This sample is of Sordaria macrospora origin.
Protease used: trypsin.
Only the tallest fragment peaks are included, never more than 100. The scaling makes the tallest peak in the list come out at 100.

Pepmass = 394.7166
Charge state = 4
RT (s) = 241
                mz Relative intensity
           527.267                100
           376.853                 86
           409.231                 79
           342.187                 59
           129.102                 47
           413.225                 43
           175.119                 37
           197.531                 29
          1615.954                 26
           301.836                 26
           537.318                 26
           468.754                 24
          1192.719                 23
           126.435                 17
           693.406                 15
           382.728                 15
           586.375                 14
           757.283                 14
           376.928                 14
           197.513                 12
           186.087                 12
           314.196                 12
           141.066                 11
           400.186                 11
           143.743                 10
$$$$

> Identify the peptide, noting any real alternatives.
{"RGGAANIGDAGVKPHR": 0.99}

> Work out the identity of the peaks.
175.12 -> y1+, 186.09 -> internal AN, 342.19 -> b4+, 382.73 -> y7++, 409.23 -> y3+, 413.23 -> b5+, 468.75 -> y9++, 527.27 -> b6+, 537.32 -> y4+, 693.41 -> y6+